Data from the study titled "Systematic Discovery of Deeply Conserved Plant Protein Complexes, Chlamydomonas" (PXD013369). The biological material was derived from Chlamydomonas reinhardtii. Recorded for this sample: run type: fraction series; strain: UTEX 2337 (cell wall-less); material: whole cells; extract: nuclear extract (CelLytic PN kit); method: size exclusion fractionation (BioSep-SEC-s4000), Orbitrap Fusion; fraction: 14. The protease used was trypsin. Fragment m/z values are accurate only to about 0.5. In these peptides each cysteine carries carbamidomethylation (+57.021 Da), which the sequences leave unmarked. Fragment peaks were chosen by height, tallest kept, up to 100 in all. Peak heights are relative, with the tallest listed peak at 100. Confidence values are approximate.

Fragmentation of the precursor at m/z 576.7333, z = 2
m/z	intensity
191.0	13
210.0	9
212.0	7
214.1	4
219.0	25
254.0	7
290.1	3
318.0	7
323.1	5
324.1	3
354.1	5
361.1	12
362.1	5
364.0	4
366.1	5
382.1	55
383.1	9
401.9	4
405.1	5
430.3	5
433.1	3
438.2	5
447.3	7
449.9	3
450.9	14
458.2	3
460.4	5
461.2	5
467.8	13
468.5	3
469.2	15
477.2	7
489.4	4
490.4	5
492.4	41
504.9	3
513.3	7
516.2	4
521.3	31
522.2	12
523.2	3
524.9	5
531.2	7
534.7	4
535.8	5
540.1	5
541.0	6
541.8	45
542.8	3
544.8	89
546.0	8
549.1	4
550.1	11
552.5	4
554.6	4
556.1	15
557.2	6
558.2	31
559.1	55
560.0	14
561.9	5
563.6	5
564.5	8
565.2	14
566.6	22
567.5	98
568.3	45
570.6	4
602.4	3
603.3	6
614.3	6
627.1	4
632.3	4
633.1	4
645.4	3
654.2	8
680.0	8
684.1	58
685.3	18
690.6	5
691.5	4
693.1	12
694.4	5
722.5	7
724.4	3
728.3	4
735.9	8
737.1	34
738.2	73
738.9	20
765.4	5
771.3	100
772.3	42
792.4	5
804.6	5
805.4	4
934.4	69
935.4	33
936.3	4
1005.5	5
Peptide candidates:
* M(+15.99)AYSYCWR 99%
Theoretical neutral mass: 1151.4528 Da
Precursor mass error: -0.7 ppm
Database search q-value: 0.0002
Precursor neutral mass: 1151.452 Da
Interpreted peaks:
191.0 a2+
219.0 b2+
354.1 a3+
361.1 y2+
382.1 b3+
383.1 b3+ isotope
467.8 y6++
469.2 b4+
521.3 y3+
522.2 y3+ isotope
567.5 prec-H2O++
614.3 b5-H2O+
632.3 b5+
684.1 y4+
771.3 y5+
772.3 y5+ isotope
934.4 y6+
935.4 y6+ isotope
1005.5 y7+